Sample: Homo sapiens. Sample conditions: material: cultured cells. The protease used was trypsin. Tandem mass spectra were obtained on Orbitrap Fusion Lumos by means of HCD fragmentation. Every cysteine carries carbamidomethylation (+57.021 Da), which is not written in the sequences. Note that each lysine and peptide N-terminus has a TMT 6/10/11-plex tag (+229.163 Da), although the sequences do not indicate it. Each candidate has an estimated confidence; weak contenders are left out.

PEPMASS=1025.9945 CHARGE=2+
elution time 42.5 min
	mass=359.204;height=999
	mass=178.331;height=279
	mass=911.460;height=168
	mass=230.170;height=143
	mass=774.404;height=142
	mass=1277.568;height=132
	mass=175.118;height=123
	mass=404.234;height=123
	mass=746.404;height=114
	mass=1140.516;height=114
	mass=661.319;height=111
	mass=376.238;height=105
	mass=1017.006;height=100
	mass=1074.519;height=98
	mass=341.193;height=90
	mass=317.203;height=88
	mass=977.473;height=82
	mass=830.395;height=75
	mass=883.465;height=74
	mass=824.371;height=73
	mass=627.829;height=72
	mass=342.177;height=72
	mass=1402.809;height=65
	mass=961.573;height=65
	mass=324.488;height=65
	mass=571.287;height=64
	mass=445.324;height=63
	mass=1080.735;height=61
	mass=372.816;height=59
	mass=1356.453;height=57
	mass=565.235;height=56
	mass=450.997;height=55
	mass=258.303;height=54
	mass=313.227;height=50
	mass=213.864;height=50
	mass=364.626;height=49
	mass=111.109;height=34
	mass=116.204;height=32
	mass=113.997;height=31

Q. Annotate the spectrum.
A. 175.12 is y1, 230.17 is intact tag, 317.20 is b1, 341.19 is y3-H2O, 342.18 is y3-NH3, 359.20 is y3, 376.24 is a2, 404.23 is b2, 571.29 is y5, 661.32 is b4, 746.40 is a5, 774.40 is b5, 824.37 is y14++, 830.40 is y8, 883.47 is a6, 911.46 is b6, 977.47 is y9, 1017.01 is precursor-H2O++, 1074.52 is b7, 1140.52 is y10, 1277.57 is y11

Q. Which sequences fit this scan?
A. SSPCIHYFTGTPDPSR
Certainty: 0.99
Alternative assignments: none